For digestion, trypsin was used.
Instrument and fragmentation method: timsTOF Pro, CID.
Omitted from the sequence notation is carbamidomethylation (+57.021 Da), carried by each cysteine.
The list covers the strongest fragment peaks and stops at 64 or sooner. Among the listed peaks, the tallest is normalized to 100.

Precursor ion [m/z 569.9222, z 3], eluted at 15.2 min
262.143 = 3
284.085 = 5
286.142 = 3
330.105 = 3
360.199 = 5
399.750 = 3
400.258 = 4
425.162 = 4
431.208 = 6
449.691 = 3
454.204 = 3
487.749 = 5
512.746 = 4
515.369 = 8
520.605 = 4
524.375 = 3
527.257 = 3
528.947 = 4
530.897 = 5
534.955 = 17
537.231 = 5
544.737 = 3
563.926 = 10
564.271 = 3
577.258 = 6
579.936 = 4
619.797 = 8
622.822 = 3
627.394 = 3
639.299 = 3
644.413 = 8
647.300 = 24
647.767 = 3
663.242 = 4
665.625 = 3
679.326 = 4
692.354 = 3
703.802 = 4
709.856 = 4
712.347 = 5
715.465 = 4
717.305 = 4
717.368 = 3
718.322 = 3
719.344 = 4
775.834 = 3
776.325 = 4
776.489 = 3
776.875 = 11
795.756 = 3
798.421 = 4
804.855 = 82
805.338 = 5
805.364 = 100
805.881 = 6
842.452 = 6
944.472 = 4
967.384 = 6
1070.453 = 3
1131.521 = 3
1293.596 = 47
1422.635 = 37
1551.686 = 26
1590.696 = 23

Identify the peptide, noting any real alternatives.
VGEEGRLTCEGCGGAR 99%

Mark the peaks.
y15^2+i: 805.36
y15^2: 804.86
y12: 1293.60
y13: 1422.64
y14: 1551.69
y12^2: 647.30
y15-H2O: 1590.70
precursor-H2O^3: 563.93
y6: 577.26
y9: 967.38
b8: 842.45
y4: 360.20
y8-NH3^2: 425.16
b3: 286.14
b5-H2O: 454.20
b10: 1131.52

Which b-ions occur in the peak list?
b3, b8 and b10.

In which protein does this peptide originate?
Putative peptide transporter protein (At1g64500, Q8VZN7), residues 309 to 324; it is shared, with other genes numbering 2.

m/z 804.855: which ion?
The peak at m/z 804.855 comes from y15^2, that is, the last 15 residues (GEEGRLTCEGCGGAR), charge 2+.

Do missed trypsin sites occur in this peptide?
1: after R6.